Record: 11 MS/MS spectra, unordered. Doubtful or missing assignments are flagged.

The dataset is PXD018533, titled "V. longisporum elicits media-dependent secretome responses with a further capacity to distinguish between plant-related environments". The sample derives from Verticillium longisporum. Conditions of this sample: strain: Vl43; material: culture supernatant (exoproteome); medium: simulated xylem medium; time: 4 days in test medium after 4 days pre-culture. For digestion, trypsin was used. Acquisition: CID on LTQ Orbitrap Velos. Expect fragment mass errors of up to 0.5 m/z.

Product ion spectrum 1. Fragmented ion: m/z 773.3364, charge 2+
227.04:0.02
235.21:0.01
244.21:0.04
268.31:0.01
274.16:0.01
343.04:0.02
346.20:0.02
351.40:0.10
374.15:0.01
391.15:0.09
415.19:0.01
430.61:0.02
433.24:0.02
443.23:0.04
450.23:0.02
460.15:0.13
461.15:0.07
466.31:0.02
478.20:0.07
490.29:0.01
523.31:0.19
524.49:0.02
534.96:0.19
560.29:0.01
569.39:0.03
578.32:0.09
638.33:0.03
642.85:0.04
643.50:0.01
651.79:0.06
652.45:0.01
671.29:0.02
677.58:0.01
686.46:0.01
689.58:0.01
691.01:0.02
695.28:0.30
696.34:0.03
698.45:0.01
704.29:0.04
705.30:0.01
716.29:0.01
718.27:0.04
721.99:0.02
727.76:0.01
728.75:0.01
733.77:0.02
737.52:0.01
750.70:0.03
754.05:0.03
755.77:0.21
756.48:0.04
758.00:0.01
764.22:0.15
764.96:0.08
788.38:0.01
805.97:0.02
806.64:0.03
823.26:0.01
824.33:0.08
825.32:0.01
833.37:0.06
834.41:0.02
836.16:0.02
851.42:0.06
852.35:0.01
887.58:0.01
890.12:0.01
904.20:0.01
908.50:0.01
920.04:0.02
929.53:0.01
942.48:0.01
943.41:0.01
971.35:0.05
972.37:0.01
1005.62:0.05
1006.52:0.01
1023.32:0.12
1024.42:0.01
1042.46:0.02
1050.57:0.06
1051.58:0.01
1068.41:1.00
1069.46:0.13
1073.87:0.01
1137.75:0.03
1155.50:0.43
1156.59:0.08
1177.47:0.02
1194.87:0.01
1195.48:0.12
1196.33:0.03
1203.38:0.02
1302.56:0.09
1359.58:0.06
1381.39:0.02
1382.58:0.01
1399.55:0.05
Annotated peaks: 1068.41 y10+ | 1155.50 y11+ | 695.28 y7+ | 534.96 y10++ | 523.31 y5+ | 764.22 precursor-H2O++ | 460.15 b4-H2O+ | 1069.46 y10+ M+1 | 1195.48 b11+ | 1023.32 b9+ | 391.15 b3+ | 1302.56 y12+ | 578.32 y11++ | 824.33 y8+ | 1156.59 y11+ M+1 | 478.20 b4+ | 851.42 b7+ | 833.37 b7-H2O+ | 1050.57 y10-H2O+ | 651.79 y12++ | 1359.58 y13+ | 971.35 y9+ | 1399.55 b13+ | 642.85 y12-H2O++ | 704.29 b6-H2O+ | 244.21 b2+ | 638.33 y6+ | 696.34 y7+ M+1 | 1196.33 b11+ M+1 | 569.39 y11-H2O++ | 1177.47 b11-H2O+ | 466.31 y4+ | 450.23 a4+ | 524.49 y5+ M+1 | 834.41 b7-H2O+ M+1 | 705.30 b6-H2O+ M+1 | 972.37 y9+ M+1 | 1051.58 y10-H2O+ M+1 | 825.32 y8+ M+1 | 1024.42 b9+ M+1 | 852.35 b7+ M+1
Suggested sequence: WGFSPFEGDGN[Deamidated]GFK
Assignment confidence: 0.98
Alternative assignments: none close
Order not fixed by the main ion series: G12-F13

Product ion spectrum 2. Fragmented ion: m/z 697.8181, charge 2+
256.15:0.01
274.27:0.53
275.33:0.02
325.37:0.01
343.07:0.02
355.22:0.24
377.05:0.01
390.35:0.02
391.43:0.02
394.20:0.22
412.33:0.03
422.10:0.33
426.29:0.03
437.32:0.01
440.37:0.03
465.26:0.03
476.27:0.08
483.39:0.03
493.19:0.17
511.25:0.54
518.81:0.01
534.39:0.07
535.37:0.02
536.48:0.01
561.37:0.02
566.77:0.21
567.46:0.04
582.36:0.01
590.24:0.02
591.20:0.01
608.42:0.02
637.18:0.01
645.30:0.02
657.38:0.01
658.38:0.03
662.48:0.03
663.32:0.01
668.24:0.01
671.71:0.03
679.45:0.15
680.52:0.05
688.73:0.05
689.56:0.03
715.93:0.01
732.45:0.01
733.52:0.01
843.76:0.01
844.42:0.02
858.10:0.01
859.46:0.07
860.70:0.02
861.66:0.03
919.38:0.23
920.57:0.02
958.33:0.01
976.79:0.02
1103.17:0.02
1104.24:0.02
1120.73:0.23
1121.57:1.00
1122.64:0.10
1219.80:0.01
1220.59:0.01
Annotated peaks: 1121.57 b10+ | 274.27 y2+ | 919.38 b8+ | 566.77 y10++ | 1122.64 b10+ M+1 | 476.27 y4+ | 534.39 b4+ | 861.66 y8+ | 920.57 b8+ M+1 | 535.37 b4+ M+1
Suggested sequence: FDRDQAAN[Deamidated]SDVR
Assignment confidence: 0.70
Alternative assignments: FDRDQ[Deamidated]AANSDVR (confidence 0.30)
The site of the modification is ambiguous.

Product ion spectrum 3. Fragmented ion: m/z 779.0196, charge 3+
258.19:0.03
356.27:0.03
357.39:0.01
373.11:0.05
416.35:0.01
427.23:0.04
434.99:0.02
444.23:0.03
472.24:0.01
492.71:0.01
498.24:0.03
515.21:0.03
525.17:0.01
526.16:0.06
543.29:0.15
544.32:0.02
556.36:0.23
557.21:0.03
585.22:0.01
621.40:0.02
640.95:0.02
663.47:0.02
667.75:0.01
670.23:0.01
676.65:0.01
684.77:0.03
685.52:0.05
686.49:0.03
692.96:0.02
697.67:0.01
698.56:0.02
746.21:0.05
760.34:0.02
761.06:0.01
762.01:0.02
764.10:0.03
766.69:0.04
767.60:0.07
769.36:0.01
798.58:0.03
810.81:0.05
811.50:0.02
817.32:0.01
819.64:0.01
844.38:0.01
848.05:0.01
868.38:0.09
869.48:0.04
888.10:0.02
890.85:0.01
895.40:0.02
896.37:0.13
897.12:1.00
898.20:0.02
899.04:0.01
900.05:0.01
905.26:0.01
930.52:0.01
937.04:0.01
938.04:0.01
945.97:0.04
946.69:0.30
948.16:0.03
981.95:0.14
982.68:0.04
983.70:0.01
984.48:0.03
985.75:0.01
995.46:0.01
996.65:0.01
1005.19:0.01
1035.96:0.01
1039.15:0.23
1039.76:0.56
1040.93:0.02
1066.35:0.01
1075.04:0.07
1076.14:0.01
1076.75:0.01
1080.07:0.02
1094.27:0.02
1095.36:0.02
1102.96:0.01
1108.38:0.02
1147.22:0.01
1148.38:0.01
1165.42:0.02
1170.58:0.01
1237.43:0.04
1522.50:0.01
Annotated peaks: 897.12 y15++ | 1039.76 y18++ | 946.69 y16++ | 556.36 y4+ | 543.29 b5+ | 981.95 y17++ | 868.38 y14++ | 1075.04 y19++ | 373.11 b3+ | 685.52 y5+ | 810.81 y13++ | 444.23 b4+ | 258.19 b2+ | 798.58 y6+ | 557.21 y4+ M+1 | 984.48 y8+ | 1165.42 b11+ | 544.32 b5+ M+1
Suggested sequence: WADAVGDESYAWDALQ[Deamidated]PHFR
Assignment confidence: 0.95
Alternative assignments: none close
Order not fixed by the main ion series: E8-A11, D13-A14, P17-R20

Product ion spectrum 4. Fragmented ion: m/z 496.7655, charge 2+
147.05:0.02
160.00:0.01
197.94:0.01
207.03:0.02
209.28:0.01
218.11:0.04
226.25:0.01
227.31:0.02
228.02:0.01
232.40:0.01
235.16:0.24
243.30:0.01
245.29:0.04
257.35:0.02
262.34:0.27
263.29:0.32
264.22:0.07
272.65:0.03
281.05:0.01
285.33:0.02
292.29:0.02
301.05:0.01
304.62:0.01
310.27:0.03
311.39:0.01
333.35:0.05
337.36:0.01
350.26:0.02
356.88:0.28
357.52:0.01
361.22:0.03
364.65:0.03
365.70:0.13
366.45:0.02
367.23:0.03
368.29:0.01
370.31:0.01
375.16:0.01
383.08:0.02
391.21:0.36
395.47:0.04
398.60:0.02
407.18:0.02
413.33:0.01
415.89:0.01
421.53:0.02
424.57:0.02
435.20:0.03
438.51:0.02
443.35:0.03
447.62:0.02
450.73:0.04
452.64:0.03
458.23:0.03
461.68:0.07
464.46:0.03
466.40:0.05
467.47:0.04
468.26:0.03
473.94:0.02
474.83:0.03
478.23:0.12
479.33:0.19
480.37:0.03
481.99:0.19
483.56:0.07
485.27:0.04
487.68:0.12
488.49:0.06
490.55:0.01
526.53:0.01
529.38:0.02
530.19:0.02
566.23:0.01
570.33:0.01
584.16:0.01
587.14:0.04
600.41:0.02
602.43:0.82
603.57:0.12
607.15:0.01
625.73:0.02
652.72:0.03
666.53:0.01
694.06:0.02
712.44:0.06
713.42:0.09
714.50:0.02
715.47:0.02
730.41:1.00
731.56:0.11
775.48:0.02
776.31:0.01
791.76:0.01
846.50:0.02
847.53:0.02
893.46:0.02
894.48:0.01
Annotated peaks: 730.41 y6+ | 602.43 y5+ | 391.21 b3+ | 263.29 b2+ | 235.16 a2+ | 365.70 y6++ | 603.57 y5+ M+1 | 487.68 precursor-H2O++ | 731.56 y6+ M+1 | 713.42 y6-NH3+ | 218.11 y2+ | 245.29 b2-H2O+ | 714.50 y6-NH3+ M+1 | 775.48 b6+ | 776.31 b6+ M+1
Suggested sequence: VYQPC[Propionamide]LAK
Assignment confidence: 0.70
Alternative assignments: something unlisted (confidence 0.30)

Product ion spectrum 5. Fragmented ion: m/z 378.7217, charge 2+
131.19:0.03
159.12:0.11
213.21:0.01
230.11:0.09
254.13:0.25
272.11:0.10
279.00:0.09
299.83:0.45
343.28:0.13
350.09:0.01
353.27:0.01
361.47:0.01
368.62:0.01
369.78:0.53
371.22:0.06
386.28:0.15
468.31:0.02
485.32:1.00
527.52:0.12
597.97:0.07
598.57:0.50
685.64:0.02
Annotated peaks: 485.32 y4+ | 369.78 precursor-H2O++ | 598.57 y5+ | 299.83 y5++ | 254.13 b3-H2O+ | 386.28 y3+ | 343.28 y6++ or a4+ | 527.52 b5+ | 159.12 b2+ | 272.11 b3+ | 230.11 y2+ | 371.22 b4+ | 131.19 a2+ | 468.31 y4-NH3+ | 353.27 b4-H2O+
Suggested sequence: ASIVRPN
Assignment confidence: 0.99
Alternative assignments: none close
Order not fixed by the main ion series: A1-S2, P6-N7

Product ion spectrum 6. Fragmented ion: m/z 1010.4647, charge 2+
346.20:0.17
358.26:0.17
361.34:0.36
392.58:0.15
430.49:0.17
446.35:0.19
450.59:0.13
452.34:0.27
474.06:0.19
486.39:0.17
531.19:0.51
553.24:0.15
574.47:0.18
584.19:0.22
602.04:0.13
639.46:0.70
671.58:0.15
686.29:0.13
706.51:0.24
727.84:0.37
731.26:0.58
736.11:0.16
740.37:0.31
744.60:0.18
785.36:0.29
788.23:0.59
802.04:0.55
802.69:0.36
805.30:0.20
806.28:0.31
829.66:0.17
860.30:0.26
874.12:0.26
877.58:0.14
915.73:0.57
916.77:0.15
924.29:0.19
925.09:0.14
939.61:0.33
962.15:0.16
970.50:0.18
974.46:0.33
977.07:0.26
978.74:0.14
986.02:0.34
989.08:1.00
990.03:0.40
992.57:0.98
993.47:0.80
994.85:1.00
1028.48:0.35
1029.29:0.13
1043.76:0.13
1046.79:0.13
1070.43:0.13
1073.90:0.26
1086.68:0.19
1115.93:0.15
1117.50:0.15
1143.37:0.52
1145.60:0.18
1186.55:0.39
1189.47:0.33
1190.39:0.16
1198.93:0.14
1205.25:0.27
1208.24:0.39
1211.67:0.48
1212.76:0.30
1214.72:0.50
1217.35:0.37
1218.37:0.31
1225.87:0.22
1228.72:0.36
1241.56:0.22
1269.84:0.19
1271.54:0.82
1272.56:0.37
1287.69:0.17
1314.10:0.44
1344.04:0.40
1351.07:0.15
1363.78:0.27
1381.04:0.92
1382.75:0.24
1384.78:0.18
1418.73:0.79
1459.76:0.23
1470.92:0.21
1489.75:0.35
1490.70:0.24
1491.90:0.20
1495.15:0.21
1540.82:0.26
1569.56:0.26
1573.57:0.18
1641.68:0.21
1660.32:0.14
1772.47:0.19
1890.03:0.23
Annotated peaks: 992.57 b11+ | 1271.54 y11+ | 1418.73 y12+ | 639.46 y5+ | 788.23 b9-H2O+ | 731.26 b8-H2O+ | 1143.37 y9+ | 531.19 b6+ | 1214.72 y10+ | 1272.56 y11+ M+1 | 361.34 y3+ | 802.69 y6+ or y14++ | 1489.75 y13+ | 1028.48 y8+ | 974.46 b11-H2O+ | 806.28 b9+ | 785.36 y6-NH3+ | 860.30 b10-NH3+ | 1490.70 y13+ M+1 | 584.19 b7-H2O+ | 1641.68 b16-H2O+ | 602.04 b7+ | 1029.29 y8+ M+1
Suggested sequence: GDN[Deamidated]AGDAFGADLLYDYLTK
Assignment confidence: 0.90
Alternative assignments: none close
Order not fixed by the main ion series: G1-D6, L12-Y14, D15-Y16, L17-K19

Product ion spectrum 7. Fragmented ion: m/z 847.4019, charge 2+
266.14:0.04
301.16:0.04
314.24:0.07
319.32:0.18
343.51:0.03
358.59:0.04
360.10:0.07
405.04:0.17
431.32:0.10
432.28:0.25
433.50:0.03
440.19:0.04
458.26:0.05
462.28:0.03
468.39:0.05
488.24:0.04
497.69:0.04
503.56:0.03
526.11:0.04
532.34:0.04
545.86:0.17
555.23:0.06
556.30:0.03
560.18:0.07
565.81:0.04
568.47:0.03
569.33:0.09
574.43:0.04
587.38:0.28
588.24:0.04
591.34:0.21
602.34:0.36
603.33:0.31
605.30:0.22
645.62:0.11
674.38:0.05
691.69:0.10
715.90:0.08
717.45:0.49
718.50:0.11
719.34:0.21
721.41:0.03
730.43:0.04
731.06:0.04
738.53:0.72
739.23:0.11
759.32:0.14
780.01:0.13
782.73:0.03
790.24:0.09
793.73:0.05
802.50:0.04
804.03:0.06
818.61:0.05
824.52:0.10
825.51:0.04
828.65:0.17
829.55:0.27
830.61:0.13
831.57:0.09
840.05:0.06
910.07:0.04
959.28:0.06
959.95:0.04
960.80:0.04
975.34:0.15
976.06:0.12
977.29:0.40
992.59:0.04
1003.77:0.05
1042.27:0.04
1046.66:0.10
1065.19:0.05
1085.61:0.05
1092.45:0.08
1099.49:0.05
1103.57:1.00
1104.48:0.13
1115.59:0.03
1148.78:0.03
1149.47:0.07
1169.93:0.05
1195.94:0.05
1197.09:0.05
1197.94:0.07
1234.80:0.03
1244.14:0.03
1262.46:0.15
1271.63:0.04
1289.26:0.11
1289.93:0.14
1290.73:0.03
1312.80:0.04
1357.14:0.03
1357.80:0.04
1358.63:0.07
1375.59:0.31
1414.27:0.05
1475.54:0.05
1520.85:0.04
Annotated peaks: 1103.57 y11+ | 738.53 y13++ | 717.45 y7+ | 977.29 b8+ | 602.34 y6+ | 1375.59 b12+ | 829.55 y8-NH3+ | 432.28 y4+ | 719.34 b6+ | 591.34 b4+ | 319.32 y3+ | 405.04 b3+ | 1262.46 b11+ | 975.34 y9+ | 1104.48 y11+ M+1 | 830.61 y8-NH3+ M+1 | 645.62 y12++ | 718.50 y7+ M+1 | 1046.66 y10+ | 1092.45 b9+ | 1358.63 b12-NH3+ | 1149.47 b10+ | 959.28 b8-H2O+ | 1085.61 y11-H2O+ | 1271.63 y12-H2O+ | 301.16 y3-H2O+
Suggested sequence: FAWWGAEEN[Deamidated]GLLGSR
Assignment confidence: 0.99
Alternative assignments: none close
Order not fixed by the main ion series: F1-A2, G13-R15

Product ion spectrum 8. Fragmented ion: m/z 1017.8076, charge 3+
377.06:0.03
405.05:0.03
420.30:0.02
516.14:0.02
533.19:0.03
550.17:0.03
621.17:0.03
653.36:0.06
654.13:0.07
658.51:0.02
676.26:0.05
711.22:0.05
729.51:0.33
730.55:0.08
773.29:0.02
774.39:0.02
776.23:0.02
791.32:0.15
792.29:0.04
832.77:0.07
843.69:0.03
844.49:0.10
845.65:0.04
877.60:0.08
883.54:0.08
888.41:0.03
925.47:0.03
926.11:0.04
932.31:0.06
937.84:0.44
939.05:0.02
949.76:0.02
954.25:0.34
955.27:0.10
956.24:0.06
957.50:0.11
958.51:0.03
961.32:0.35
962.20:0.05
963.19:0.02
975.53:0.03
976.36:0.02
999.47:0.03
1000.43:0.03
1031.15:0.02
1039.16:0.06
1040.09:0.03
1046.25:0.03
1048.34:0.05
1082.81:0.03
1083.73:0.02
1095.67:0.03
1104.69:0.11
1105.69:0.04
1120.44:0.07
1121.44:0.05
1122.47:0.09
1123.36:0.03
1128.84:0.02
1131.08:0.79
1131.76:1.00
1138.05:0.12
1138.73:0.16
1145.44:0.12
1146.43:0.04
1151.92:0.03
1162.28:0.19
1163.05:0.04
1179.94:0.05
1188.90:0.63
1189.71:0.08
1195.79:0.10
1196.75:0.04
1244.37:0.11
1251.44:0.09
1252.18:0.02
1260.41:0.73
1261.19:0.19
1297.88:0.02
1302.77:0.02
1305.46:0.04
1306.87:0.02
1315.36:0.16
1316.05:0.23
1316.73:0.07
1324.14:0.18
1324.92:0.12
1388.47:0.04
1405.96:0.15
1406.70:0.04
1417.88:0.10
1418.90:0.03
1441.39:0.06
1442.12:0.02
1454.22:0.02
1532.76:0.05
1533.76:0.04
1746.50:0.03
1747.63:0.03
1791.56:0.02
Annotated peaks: nothing assigned
Suggested sequence: no peptide assigned

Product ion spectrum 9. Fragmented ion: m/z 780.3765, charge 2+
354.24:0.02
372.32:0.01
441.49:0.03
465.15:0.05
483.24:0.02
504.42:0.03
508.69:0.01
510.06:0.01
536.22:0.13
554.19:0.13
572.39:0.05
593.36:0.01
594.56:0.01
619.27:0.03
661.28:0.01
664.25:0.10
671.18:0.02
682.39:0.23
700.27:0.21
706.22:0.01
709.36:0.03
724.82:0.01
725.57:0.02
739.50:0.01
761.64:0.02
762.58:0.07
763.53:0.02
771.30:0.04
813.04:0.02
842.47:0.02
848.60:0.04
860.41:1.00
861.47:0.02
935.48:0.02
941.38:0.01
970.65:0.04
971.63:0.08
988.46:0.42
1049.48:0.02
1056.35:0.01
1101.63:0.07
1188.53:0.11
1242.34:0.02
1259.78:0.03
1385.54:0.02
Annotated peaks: 860.41 y7+ | 988.46 y8+ | 682.39 b8-H2O+ | 700.27 b8+ | 554.19 b7-H2O+ | 1188.53 y10+ | 971.63 y8-NH3+ | 1101.63 y9+ | 572.39 b7+ | 771.30 precursor-H2O++ | 970.65 y8-H2O+ | 504.42 y3+ | 441.49 b6-H2O+ | 619.27 y4+ | 709.36 y13++ | 1259.78 y11+ | 354.24 b5-H2O+ | 861.47 y7+ M+1
Suggested sequence: AAGTASIQPGSDWE[Methyl]R
Assignment confidence: 0.90
Alternative assignments: none close
Order not fixed by the main ion series: G3-T4, P9-S11, W13-R15

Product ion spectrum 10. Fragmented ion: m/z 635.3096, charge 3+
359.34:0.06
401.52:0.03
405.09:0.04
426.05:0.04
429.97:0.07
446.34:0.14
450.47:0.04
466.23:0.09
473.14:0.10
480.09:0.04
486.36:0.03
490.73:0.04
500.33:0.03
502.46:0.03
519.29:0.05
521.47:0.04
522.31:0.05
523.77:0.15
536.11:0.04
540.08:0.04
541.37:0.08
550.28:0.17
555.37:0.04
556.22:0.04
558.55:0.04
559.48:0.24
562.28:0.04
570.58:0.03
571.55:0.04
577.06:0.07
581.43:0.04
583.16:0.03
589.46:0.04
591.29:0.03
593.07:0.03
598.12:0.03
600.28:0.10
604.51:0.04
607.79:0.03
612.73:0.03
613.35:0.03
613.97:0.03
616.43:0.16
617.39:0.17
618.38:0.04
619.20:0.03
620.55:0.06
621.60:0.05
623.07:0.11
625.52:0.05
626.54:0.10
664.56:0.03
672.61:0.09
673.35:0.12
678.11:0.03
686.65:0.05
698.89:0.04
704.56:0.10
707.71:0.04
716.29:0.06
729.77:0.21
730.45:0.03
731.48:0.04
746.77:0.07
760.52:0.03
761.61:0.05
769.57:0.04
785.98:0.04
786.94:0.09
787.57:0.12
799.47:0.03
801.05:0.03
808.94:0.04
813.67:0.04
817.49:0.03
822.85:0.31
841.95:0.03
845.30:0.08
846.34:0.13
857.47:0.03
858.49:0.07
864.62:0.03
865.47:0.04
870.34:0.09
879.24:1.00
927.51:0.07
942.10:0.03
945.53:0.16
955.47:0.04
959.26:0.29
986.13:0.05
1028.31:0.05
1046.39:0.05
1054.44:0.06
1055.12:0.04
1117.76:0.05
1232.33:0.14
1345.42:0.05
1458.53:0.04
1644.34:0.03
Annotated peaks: 879.24 b17++ | 822.85 b16++ | 959.26 b9+ | 559.48 y5+ or b11++ | 729.77 b14++ | 550.28 b11-H2O++ | 616.43 b6+ | 945.53 y9+ | 523.77 b10++ | 446.34 y4+ | 1232.33 b12+ | 846.34 b8+ | 673.35 b13++ | 787.57 y7+ or b15++ | 473.14 b5+ or y9++ | 870.34 b17-H2O++ | 672.61 y6+ | 541.37 y5-H2O+ | 858.49 y8+ | 1046.39 b10+ | 731.48 b7+ | 769.57 y7-H2O+ | 808.94 y15++
Suggested sequence: ASENAE[Methyl]DDISADLLDAIK
Assignment confidence: 0.80
Alternative assignments: something unlisted (confidence 0.20)

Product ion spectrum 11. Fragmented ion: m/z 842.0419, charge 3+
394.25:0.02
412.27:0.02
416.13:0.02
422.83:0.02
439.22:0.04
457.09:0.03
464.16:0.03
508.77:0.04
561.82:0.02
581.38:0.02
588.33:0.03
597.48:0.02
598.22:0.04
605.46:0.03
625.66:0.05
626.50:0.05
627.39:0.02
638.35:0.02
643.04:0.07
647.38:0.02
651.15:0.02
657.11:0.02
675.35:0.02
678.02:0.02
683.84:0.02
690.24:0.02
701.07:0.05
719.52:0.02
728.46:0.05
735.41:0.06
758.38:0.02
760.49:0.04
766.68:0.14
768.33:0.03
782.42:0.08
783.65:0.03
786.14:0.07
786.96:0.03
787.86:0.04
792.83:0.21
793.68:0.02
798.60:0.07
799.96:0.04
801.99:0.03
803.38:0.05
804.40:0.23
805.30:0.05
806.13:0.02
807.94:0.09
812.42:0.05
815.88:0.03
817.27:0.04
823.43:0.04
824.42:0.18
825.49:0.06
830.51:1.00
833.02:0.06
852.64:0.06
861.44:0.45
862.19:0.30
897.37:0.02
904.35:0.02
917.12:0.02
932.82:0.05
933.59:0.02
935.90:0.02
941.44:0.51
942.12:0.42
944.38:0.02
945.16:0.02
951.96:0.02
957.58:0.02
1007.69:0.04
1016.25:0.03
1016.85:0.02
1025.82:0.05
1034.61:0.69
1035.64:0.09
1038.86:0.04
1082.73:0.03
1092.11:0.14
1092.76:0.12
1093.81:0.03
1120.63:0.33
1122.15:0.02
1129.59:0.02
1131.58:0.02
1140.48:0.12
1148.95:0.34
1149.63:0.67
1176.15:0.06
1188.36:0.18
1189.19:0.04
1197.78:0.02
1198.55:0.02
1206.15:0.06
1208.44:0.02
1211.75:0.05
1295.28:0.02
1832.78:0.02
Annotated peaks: 1034.61 y19++ | 941.44 y18++ | 861.44 y17++ | 1148.95 y22++ | 1120.63 y21++ | 804.40 y23+++ | 766.68 y22+++ | 1092.11 y20++ | 1140.48 y22-NH3++ or y22-H2O++ | 782.42 y15++ | 833.02 y16++ | 1206.15 y23++ | 701.07 y14++ | 803.38 b7+ | 508.77 y10++ | 439.22 b5-H2O+ | 588.33 y6+ | 457.09 b5+ | 944.38 b9-NH3+
Suggested sequence: LNGGDWC[Carbamidomethyl]GTYVATIARNSGTGC[Carbamidomethyl]GH
Assignment confidence: 0.99
Alternative assignments: none close
Order not fixed by the main ion series: V11-I14, A15-S18, G19-H24